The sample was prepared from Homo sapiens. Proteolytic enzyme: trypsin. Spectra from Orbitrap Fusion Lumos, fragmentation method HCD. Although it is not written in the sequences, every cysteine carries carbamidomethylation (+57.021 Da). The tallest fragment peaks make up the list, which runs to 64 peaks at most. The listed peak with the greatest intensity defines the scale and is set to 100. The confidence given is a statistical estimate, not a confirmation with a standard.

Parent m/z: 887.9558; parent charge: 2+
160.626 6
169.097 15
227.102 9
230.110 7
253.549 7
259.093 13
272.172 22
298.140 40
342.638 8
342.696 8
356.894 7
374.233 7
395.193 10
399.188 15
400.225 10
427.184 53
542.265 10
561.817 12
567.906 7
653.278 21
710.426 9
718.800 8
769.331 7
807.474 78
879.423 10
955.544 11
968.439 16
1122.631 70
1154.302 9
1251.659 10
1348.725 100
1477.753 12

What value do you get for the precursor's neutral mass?
Neutral mass: 1773.897 Da; formula: (m/z − 1.00728) × 2.

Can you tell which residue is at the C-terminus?
R (arginine).

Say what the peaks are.
m/z 272.172: y2+ +PR
m/z 710.426: y6+
m/z 807.474: y7+ +P
m/z 1122.631: y10+ +PAF
m/z 561.817: y10++
m/z 1348.725: y12+ +PE
m/z 169.097: b2+ +PA
m/z 298.140: b3+ +E
m/z 427.184: b4+ +E
m/z 653.278: b6+ +PE
m/z 968.439: b9+ +PAF
m/z 399.188: a4+
m/z 227.102: EP internal
m/z 259.093: EE internal
m/z 395.193: PEPA internal
m/z 542.265: PEPAF internal

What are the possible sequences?
* PAEEPEPAFPPVLEPR | 99%

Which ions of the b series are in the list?
b2, b3, b4, b6 and b9.

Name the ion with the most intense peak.
The peak at m/z 1348.725 comes from y12+, that is, the last 12 residues (PEPAFPPVLEPR), charge 1+.